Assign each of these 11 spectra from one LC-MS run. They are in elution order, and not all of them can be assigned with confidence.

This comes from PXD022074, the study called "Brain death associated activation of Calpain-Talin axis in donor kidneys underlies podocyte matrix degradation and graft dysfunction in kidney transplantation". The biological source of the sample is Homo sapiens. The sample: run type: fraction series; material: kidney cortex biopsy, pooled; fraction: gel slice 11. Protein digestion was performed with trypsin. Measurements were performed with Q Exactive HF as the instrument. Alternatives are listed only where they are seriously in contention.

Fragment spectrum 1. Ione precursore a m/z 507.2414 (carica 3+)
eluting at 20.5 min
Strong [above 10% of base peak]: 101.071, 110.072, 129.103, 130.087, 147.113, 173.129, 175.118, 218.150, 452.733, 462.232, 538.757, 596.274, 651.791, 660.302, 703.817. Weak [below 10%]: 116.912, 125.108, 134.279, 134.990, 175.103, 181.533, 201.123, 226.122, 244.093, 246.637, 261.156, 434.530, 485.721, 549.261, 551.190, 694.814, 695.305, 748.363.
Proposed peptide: LSQN(deam)GDRQASASER
Probability: 0.99
Not ruled out: nothing close
Modified residues: deamidation on N4
Error: +0.1 ppm
Bond coverage: 9 of 13
Protein match: Ladinin-1 (LAD1, O00515)
Location: 48-61
Species: Homo sapiens
Observed mass: 1518.702 Da
Fragment annotation: Q immonium 101.07, a2 173.13, y1 175.12, b2 201.12, int QN(deam) 244.09, y8^2 452.73, y4 462.23, y10^2 538.76, y5 549.26, y11^2 596.27, y12-NH3^2 651.79, y12^2 660.30, y13-H2O^2 694.81, y13-NH3^2 695.31, y13^2 703.82, y7 748.36

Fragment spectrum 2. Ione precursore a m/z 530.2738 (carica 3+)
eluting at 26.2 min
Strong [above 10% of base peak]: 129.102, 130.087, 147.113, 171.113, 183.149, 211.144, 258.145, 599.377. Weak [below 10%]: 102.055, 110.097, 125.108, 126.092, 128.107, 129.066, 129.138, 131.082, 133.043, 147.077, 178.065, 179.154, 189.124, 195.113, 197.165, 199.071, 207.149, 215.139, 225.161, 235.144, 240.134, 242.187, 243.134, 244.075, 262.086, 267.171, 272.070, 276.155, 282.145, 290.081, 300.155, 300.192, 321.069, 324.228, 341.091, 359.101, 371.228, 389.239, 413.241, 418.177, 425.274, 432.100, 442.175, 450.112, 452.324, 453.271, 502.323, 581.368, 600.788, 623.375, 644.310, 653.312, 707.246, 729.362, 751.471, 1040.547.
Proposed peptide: (ac)-LKEC(cam)C(cam)EKPLLEK
Probability: 0.85
Not ruled out: nothing close
Modified residues: acetylation on the N-terminus, carbamidomethylation on C4 and carbamidomethylation on C5
Error: -0.3 ppm
Bond coverage: 7 of 11
Protein match: Albumin (ALB, P02768)
Location: 299-310
Species: Homo sapiens
Observed mass: 1587.800 Da
Fragment annotation: E immonium 102.06, a1 128.11, y1-H2O 129.10, y1-NH3 130.09, C(cam) immonium 133.04, y1 147.11, y2-H2O 258.15, b2-NH3 267.17, y2 276.16, y5^2 300.19, int PLL 324.23, y3-H2O 371.23, y3 389.24, b3 413.24, int KEC(cam) 418.18, int EC(cam)C(cam)-H2O 432.10, int EC(cam)C(cam) 450.11, int KPLL 452.32, int PLLE 453.27, y4 502.32, y5-H2O 581.37, y5 599.38, b9^2 600.79, y10-H2O^2 644.31, y10^2 653.31

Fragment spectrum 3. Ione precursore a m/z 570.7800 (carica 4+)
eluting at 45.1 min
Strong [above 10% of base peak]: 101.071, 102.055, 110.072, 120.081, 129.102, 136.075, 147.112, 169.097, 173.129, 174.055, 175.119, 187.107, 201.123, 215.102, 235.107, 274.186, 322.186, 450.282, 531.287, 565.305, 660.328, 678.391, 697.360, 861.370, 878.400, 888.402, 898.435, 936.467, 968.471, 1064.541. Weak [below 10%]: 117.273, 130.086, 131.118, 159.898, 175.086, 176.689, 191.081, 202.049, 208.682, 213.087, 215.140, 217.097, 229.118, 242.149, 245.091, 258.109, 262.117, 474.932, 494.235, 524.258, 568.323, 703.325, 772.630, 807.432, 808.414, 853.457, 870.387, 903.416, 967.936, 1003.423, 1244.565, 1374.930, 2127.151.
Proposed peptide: VDLEN(deam)RC(cam)QSLQEELDFRK
Probability: 0.40
Not ruled out: VDLENRC(cam)QSLQEELDFRK isolated at M+1 (confidence 0.35); VDLENRC(cam)Q(deam)SLQEELDFRK (confidence 0.15)
Protein match: Lamin-B2 (LMNB2, Q03252)
Location: 206-223
Species: Homo sapiens
Observed mass: 2279.091 Da
Fragment annotation (best match): Q immonium 101.07, E immonium 102.06, F immonium 120.08, y1-H2O 129.10, y1-NH3 130.09, y1 147.11, a2 187.11, b2 215.10, y3 450.28, y8-NH3^2 524.26, y4 565.31, y5 678.39, y6 807.43, y7 936.47, y8 1064.54

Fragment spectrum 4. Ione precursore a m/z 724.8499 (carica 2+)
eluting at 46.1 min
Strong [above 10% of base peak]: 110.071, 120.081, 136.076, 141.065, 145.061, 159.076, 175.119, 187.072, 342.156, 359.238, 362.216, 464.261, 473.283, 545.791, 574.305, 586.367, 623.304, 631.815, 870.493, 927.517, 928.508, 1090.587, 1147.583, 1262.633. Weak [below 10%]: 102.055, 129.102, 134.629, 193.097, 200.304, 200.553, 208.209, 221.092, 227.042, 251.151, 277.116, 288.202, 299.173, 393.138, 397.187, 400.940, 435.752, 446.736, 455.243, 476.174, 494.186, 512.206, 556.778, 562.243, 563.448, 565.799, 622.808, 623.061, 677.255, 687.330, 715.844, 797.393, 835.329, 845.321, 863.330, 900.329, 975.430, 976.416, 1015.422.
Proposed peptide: GEN(deam)GYGFHLNAIR
Probability: 0.99
Not ruled out: nothing close
Modified residues: deamidation on N3
Error: +0.6 ppm
Bond coverage: 11 of 12
Observed mass: 1447.685 Da
Fragment annotation: E immonium 102.06, H immonium 110.07, F immonium 120.08, Y immonium 136.08, a2 159.08, y1 175.12, b2 187.07, int GY-CO 193.10, int GY 221.09, int HL 251.15, y2 288.20, int LNA 299.17, int GFH 342.16, y3 359.24, y6^2 362.22, int N(deam)GYG 393.14, y7^2 435.75, int GFHL 455.24, y8^2 464.26, y4 473.28, y9^2 545.79, y10^2 574.31, y5 586.37, y11-NH3^2 623.30, y11^2 631.82, y12-H2O^2 687.33, prec-H2O^2 715.84, b8-H2O 845.32, b8 863.33, y7 870.49, y8 927.52, b9 976.42, y9 1090.59, y11 1262.63

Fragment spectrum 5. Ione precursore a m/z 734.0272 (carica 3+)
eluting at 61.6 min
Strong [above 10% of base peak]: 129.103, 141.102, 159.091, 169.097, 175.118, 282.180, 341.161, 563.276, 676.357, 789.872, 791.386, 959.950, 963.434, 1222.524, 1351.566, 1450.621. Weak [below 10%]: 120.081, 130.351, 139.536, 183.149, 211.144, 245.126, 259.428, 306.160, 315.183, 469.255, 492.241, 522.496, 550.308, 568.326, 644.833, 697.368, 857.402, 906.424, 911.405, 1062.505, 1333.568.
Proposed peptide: PALPGWKVEC(cam)VGDDIAWMR
Probability: 0.99
Not ruled out: nothing close
Modified residues: carbamidomethylation on C10
Error: -0.3 ppm
Bond coverage: 14 of 18
Protein match: Phosphoenolpyruvate carboxykinase [GTP], mitochondrial (PCK2, Q16822)
Location: 316-334
Species: Homo sapiens
Observed mass: 2199.060 Da
Fragment annotation: a2 141.10, W immonium 159.09, b2 169.10, y1 175.12, int LP-CO 183.15, int LP 211.14, b3 282.18, y2 306.16, int WK 315.18, int PGW 341.16, int PGWK 469.26, y3 492.24, y4 563.28, int PGWKV 568.33, y5 676.36, int PGWKVE 697.37, y13^2 789.87, y6 791.39, y7 906.42, y16^2 959.95, y8 963.43, y9 1062.51, y10 1222.52, y11-H2O 1333.57, y11 1351.57

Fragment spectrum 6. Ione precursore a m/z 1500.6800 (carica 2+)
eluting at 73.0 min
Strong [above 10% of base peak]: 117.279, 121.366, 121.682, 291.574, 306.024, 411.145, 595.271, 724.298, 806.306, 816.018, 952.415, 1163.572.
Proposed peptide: (+26)-SHC(cam)IAEVENDEMPADLPSLAADFVESK
Probability: 0.40
Not ruled out: nothing close
Observed mass: 2999.345 Da
Fragment annotation: b3 411.15, b5 595.27, b6 724.30, b8 952.42, y11 1163.57

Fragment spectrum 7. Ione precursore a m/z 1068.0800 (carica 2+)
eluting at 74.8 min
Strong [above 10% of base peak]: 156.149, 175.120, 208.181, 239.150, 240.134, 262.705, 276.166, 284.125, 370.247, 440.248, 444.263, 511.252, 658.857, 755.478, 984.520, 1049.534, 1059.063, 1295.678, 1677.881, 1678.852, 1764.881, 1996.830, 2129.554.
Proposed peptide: QKLSPDAVAQLAFQMAFLR isolated at M+1
Probability: 0.60
Not ruled out: nothing close
Observed mass: 2134.145 Da (M+1 peak)
Fragment annotation: y1 175.12, b2-H2O 239.15, b2-NH3 240.13, int PDA 284.13, b3 370.25, b4-NH3 440.25, prec-NH3^2 1059.06, y11 1295.68, y15 1677.88, y16 1764.88

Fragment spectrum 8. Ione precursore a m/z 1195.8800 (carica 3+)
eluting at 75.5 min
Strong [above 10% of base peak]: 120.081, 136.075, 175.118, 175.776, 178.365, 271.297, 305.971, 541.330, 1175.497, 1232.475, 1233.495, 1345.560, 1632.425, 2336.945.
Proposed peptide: KDAILLTDAFDFTDQC(cam)LNSALGC(cam)YDGN(deam)VYER
Probability: 0.45
Not ruled out: KDAILLTDAFDFTDQC(cam)LNSALGC(cam)YDGNVYER isolated at M+1 (confidence 0.10)
Observed mass: 3584.618 Da
Fragment annotation (best match): F immonium 120.08, Y immonium 136.08, y1 175.12, b5 541.33, y10 1233.50

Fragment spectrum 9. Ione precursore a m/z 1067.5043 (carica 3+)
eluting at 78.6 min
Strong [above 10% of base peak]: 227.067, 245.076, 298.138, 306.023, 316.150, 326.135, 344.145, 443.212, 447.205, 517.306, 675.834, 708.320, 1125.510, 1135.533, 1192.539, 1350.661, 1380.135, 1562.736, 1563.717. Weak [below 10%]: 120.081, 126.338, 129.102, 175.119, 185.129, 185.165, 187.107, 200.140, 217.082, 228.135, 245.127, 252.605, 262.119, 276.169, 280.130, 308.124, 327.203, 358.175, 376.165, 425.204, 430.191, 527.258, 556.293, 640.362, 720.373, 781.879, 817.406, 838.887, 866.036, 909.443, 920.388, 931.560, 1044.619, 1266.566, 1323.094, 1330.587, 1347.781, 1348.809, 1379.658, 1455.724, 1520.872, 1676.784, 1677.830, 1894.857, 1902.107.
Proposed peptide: (ac)-DSVVLNFNPFMAFNPDPKSEYNDQLTR
Probability: 0.85
Not ruled out: nothing close
Modified residues: acetylation on the N-terminus
Error: -0.3 ppm
Bond coverage: 15 of 26
Protein match: Carnitine O-palmitoyltransferase 2, mitochondrial (CPT2, P23786)
Location: 125-151
Species: Homo sapiens
Observed mass: 3199.491 Da
Fragment annotation: F immonium 120.08, y1 175.12, int SV 187.11, int LN-CO 200.14, a2 217.08, b2-H2O 227.07, int LN 228.14, b2 245.08, int PF 245.13, int NF 262.12, y2 276.17, a3 316.15, b3-H2O 326.14, int VLN 327.20, b3 344.15, int PFM 376.17, b4-H2O 425.20, b4 443.21, int PFMA 447.21, y4 517.31, b5 556.29, y11^2 675.83, y13^2 781.88, b7 817.41, y14^2 838.89, y7 909.44, y9 1125.51, y19^2 1135.53, y20^2 1192.54, y22^2 1323.09, y11 1350.66, y23^2 1379.66, y13 1562.74, y14 1676.78, y16 1894.86

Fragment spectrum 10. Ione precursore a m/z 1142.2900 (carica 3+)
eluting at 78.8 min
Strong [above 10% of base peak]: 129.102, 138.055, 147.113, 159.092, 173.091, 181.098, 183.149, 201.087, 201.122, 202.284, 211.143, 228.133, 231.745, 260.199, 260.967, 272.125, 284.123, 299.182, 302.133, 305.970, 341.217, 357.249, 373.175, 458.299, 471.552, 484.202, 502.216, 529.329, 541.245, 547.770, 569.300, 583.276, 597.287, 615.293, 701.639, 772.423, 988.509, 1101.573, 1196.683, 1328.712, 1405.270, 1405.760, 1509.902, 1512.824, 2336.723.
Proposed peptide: AEAETLPSLSITKLDLQWVQVLSEGWATPLK isolated at M+1
Probability: 0.65
Not ruled out: AEAETLPSLSITKLDLQ(deam)WVQVLSEGWATPLK (confidence 0.25)
Protein match: Bifunctional 3'-phosphoadenosine 5'-phosphosulfate synthase 2 (PAPSS2, O95340)
Location: 239-269
Species: Homo sapiens
Observed mass: 3423.848 Da (M+1 peak)
Fragment annotation (best match): y1-H2O 129.10, y1 147.11, W immonium 159.09, a2 173.09, int LP-CO 183.15, b2 201.09, int SL 201.12, int LP 211.14, int VQ 228.13, y2 260.20, b3 272.13, int AET-H2O 284.12, int AET 302.13, int QVL 341.22, y3 357.25, y4 458.30, b5-H2O 484.20, b5 502.22, y5 529.33, b6-H2O 597.29, b6 615.29, y7 772.42, y9 988.51, y10 1101.57, y12 1328.71, y25^2 1405.27, y25^2 isotope 1405.76

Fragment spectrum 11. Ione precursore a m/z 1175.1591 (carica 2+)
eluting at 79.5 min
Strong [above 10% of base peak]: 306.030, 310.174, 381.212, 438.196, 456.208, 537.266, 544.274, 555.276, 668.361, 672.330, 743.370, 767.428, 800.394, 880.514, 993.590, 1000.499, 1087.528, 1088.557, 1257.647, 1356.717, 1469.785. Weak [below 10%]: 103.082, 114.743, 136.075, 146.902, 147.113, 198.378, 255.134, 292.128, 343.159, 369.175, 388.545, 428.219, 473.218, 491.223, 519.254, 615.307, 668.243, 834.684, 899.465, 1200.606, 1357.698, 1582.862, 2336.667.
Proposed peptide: (+26)-IDNSVLVLIVGLSTVGAGAYAYK
Probability: 0.90
Not ruled out: nothing close
Modified residues: an acetaldehyde adduct on the N-terminus
Error: +1.9 ppm
Bond coverage: 21 of 22
Protein match: Apoptosis-inducing factor 1, mitochondrial (AIFM1, O95831)
Location: 64-86
Species: Homo sapiens
Observed mass: 2348.304 Da
Fragment annotation: Y immonium 136.08, y1 147.11, b2 255.13, int GAY 292.13, y2 310.17, b3 369.18, y3 381.21, b4-H2O 438.20, b4 456.21, b5-H2O 537.27, y4 544.27, b5 555.28, y5 615.31, b6 668.36, y6 672.33, y7 743.37, b7 767.43, y8 800.39, b8 880.51, y9 899.47, b9 993.59, y10 1000.50, y11 1087.53, y12 1200.61, y13 1257.65, y14 1356.72, y15 1469.79, y16 1582.86